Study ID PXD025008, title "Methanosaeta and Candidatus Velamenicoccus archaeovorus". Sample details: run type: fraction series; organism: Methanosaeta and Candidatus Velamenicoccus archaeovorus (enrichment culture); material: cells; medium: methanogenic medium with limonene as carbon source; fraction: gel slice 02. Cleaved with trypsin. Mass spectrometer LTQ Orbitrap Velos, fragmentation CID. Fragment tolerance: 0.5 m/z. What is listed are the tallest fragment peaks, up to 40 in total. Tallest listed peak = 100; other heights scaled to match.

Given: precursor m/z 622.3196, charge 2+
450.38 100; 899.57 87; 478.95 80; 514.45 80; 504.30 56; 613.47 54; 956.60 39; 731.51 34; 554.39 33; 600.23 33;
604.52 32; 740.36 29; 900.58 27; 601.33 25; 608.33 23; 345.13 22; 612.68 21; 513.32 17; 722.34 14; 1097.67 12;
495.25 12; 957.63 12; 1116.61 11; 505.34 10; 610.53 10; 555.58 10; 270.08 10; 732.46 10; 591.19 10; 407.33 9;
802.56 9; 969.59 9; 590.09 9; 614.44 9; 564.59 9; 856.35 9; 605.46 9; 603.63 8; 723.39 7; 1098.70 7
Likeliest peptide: DTAGPAINPM[Oxidation]IK
Reliability: 0.99
PTMs: oxidation on M10
Chemical formula: C53H90N14O18S
Calculated monoisotopic mass: 1242.6278 Da
Mass error: -2.6 ppm
Bonds covered: 8 of 11
Stretches of unproven order: D1-T2, I7-N8, M10-I11
What each peak is: y8^2 (450.38) | y8 (899.57) | y9^2 (478.95) | y10^2 (514.45) | y4 (504.30) | prec-18^2 (613.47) | y9 (956.60) | y6 (731.51) | b8 (740.36) | y8 13C (900.58) | b7-18 (608.33) | b4 (345.13) | b6 (513.32) | b8-18 (722.34) | b11 (1097.67) | b6-18 (495.25) | y9 13C (957.63) | y4 13C (505.34) | b3-18 (270.08) | y6 13C (732.46) | y3 (407.33) | y7 (802.56) | b11 13C (1098.70)